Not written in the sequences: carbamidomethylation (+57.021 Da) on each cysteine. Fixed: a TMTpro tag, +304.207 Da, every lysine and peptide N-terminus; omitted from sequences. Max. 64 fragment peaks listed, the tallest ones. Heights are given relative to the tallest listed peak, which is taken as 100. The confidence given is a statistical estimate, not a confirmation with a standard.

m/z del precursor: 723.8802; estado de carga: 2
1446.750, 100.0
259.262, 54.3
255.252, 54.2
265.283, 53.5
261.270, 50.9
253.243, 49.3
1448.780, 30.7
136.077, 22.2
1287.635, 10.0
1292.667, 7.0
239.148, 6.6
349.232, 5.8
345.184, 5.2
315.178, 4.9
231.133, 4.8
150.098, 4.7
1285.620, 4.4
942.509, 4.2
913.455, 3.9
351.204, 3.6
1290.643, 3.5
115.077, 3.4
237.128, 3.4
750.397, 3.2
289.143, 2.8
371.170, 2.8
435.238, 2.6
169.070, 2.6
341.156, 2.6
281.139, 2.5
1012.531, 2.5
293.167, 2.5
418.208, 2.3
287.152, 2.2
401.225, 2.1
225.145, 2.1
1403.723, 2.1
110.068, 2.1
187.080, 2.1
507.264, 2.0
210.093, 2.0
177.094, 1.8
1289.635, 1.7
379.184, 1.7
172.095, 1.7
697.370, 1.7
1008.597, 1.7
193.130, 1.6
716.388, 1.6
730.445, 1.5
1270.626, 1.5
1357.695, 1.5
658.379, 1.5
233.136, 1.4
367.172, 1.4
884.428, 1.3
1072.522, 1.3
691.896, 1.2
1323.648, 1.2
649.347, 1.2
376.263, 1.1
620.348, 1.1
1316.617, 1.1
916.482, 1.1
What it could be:
#1 AEGSTYVPYR (35%)
#2 none of these (65%)
Measured neutral mass: 1445.746 Da
Fragment ions: 1446.750 (precursor), 136.077 (immonium Y), 913.455 (b(6)), 750.397 (b(5)), 435.238 (y(3)), 1012.531 (b(7)), 418.208 (y(3)-NH3), 697.370 (y(5)), 649.347 (b(4))

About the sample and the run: Species sampled: Cricetulus griseus. Sample details: run type: fraction series; strain: CHO-K1 GS; material: cells; extract: tryptic peptides, high pH reversed-phase fraction; fraction: fraction 2. Protease used: trypsin. The instrument in this experiment was timsTOF Pro.